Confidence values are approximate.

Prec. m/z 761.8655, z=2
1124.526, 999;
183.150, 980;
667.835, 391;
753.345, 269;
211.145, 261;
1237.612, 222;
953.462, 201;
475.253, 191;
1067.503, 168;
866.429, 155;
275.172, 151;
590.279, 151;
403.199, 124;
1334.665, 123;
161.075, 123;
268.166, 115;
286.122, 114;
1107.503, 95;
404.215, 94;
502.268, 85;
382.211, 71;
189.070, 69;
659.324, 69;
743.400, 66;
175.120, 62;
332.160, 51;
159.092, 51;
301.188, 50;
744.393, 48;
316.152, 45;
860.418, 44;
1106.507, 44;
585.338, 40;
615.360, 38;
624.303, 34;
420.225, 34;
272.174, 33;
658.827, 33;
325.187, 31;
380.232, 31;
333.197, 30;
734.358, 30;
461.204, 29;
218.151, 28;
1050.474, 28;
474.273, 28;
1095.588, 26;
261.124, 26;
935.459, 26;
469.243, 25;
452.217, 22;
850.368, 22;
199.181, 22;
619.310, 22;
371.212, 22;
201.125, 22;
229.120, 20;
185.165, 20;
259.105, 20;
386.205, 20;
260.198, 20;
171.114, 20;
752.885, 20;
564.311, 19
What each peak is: a2 at 161.075 | internal IG at 171.114 | internal PI-CO at 183.150 | b2 at 189.070 | y2-NH3 at 201.125 | internal PI at 211.145 | y2 at 218.151 | internal GNS at 259.105 | internal PIG at 268.166 | y3 at 275.172 | b3 at 286.122 | internal PIGN at 382.211 | y4-H2O at 386.205 | y4 at 404.215 | internal PIGNS at 469.243 | y5 at 475.253 | y6 at 590.279 | y12^2 at 619.310 | y13-H2O^2 at 658.827 | y13-NH3^2 at 659.324 | y13^2 at 667.835 | y7 at 753.345 | y8 at 866.429 | y9-H2O at 935.459 | y9 at 953.462 | y10-NH3 at 1050.474 | y10 at 1067.503 | y11-H2O at 1106.507 | y11-NH3 at 1107.503 | y11 at 1124.526 | y12 at 1237.612 | y13 at 1334.665
Rank 1: GMPIGNSLYDAEGAK (99%)
Chemical formula: C65H103N17O23S; Monoisotopic mass: 1521.7133 Da; Matched intensity: 81%; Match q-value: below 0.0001; Protein match: Phosphoglycerate kinase (A0A8R2AUN3); Residues the ladder does not order: G1-M2, A14-K15

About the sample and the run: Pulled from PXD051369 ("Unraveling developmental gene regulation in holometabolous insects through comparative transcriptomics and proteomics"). The sample analysed here came from Bombyx mori. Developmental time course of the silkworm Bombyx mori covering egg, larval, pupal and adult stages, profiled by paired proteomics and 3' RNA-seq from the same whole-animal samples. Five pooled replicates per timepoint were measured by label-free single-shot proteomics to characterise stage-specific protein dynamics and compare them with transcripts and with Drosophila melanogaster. Sample conditions: material: whole animal; time: pupa, day 3 post-pupation; stage: pupa. The digest was prepared with trypsin. Precursors were fragmented using HCD; instrument: Orbitrap Exploris 480.